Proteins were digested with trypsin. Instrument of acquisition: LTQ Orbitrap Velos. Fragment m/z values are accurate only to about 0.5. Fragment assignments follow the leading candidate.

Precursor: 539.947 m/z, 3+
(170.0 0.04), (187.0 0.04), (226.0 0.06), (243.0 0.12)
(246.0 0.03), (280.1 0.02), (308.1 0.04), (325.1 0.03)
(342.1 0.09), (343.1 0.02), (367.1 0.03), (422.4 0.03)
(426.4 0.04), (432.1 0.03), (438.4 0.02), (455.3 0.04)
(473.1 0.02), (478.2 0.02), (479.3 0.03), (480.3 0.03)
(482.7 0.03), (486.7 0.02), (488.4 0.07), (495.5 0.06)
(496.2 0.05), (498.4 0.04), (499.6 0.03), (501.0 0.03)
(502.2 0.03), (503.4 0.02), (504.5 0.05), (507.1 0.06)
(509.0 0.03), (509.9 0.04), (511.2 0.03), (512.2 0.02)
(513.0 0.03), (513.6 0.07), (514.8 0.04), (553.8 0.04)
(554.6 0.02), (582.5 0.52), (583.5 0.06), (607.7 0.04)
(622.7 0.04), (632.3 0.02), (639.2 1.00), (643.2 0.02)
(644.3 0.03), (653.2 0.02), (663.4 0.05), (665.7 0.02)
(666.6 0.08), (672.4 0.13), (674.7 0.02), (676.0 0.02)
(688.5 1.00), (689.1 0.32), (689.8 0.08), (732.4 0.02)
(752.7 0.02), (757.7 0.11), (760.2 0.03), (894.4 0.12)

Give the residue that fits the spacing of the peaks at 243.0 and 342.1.
The gap is 99.1, which matches valine (V), residue mass 99.1.

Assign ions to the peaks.
m/z 632.3: y5
m/z 553.8: y9^2+
m/z 582.5: y10^2+
m/z 639.2: y11^2+
m/z 688.5: y12^2+
m/z 243.0: b2
m/z 342.1: b3
m/z 455.3: b4
m/z 643.2: b6

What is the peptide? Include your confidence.
- NQVLGMLETAEKER	99%

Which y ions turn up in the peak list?
y5, y9, y10, y11 and y12.